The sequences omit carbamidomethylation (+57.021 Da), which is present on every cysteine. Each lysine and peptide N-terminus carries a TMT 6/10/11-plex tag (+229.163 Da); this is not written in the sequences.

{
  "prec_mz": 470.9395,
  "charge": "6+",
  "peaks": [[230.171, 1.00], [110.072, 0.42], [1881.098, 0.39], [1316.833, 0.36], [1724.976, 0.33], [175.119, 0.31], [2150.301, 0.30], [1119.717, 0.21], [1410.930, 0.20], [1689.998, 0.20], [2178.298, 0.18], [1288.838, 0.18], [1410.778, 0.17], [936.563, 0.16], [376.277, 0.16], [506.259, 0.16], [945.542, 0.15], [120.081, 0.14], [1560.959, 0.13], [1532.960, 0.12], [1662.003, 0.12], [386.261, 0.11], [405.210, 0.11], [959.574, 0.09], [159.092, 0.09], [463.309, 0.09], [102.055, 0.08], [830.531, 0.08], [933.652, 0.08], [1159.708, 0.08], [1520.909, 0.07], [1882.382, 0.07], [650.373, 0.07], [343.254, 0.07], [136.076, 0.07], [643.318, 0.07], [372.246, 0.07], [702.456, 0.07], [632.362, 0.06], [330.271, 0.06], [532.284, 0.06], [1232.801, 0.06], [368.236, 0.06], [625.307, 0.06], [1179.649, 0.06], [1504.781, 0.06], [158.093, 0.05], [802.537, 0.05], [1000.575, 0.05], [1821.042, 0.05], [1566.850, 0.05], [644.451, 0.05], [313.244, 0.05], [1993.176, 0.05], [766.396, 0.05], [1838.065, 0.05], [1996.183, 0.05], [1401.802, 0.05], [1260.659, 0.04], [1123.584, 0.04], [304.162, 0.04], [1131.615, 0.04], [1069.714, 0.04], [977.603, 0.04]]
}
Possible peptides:
1. GKWEKPFEMKHTTER, firm, 99%
Formula: C117[13C]16H210N28[15N]4O32S; Calculated monoisotopic mass: 2819.5928 Da; Precursor mass error: +0.2 ppm; Explained intensity: 58%; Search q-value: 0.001; Organism: Bos taurus; Precursor neutral mass: 2819.593 Da
Labelled peaks:
175.119	y1+
304.162	y2+
405.210	y3+
506.259	y4+
643.318	y5+
1000.575	y6+
1131.615	y7+
1260.659	y8+
1504.781	y10+
644.451	b2+
830.531	b3+
959.574	b4+
1316.833	b5+
1560.959	b7+
1689.998	b8+
1821.042	b9+
2178.298	b10+
158.093	y1-NH3+
625.307	y5-H2O+
802.537	a3+
1288.838	a5+
1532.960	a7+
1662.003	a8+
2150.301	a10+
102.055	Imm-E
110.072	Imm-H
120.081	Imm-F
159.092	Imm-W
230.171	cleaved tag

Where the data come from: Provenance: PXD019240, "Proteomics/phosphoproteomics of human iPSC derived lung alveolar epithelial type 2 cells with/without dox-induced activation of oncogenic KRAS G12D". The sample under study is from Homo sapiens. Enzyme used for proteolysis: trypsin. MS/MS acquired on Q Exactive HF-X. The software merged each recognised isotope cluster into one peak at charge 1.